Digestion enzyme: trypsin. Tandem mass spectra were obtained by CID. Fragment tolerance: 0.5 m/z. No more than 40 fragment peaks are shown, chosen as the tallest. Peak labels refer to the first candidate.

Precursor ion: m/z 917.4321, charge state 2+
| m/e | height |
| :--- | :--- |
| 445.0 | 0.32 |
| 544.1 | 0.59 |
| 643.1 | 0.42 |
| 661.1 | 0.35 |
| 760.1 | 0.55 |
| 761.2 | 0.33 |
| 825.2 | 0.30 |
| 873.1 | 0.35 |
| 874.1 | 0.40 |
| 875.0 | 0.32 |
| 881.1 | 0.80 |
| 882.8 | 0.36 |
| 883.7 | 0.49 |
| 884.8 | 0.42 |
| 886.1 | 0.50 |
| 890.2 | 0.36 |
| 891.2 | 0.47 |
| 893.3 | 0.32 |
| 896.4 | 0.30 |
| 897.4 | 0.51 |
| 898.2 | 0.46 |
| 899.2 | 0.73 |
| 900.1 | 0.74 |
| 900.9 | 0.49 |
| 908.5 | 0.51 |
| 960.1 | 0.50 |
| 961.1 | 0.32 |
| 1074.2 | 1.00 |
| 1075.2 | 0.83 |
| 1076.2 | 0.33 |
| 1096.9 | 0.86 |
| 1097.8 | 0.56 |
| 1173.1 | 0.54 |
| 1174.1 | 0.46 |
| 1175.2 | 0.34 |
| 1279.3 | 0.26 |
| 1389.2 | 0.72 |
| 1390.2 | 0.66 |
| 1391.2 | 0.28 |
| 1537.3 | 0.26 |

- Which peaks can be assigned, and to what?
  445.0: b4, 544.1: y4, 643.1: y5, 661.1: b6, 760.1: b7, 761.2: b7 13C, 825.2: y14++, 873.1: y7, 874.1: b8, 908.5: precursor-H2O++, 960.1: y8, 961.1: y8 13C, 1074.2: y9, 1075.2: y9 13C, 1389.2: y12, 1390.2: y12 13C

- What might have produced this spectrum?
  SPLFSEVNSDDVSYFK (very strong, 99%)

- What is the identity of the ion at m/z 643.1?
  The signal at m/z 643.1 is annotated y5: the last 5 residues (VSYFK), charge 1+.